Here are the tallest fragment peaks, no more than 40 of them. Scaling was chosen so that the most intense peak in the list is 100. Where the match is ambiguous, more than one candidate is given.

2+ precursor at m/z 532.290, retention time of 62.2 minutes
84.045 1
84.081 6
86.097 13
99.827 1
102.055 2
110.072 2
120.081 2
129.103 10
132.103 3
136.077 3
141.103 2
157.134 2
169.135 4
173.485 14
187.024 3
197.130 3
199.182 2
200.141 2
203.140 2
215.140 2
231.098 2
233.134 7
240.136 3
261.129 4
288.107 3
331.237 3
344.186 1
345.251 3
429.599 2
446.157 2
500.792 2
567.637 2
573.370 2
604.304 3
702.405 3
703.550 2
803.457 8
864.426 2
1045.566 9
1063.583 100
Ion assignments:
imm E-H2O 84.045
imm K-NH3 84.081
imm L/I 86.097
imm E 102.055
y1 132.103
b2-CH4SO 197.130
y2 203.140
a2 233.134
b2 261.129
y3 331.237
y5 573.370
b5 604.304
y6 702.405
y7 803.457
parent 1063.583
Rank 1: M(+15.99)LTELEKAL
Assignment confidence: high, 99%
Formula: C46H82N10O16S
Calculated mass: 1062.5631 Da
Share of listed intensity explained: 66%
Bond coverage: 7 of 8
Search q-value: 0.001
Protein match: Protein S100-A8 (S100A8, P05109)
Protein positions: 1-9
Neutral mass: 1062.565 Da

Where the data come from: Source organism: Homo sapiens. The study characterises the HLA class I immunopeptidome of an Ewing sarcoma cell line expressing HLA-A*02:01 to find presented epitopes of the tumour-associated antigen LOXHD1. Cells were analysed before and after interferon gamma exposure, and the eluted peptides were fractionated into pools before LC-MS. Recorded for this sample: run type: fraction series; strain: SK-N-MC expressing HLA-A*02:01; material: cells; health: Ewing sarcoma; treatment: untreated; extract: HLA class I peptides (bb7.2 immunoprecipitation); fraction: 9. These are peptides measured without any protease digest. The instrument was Orbitrap Fusion.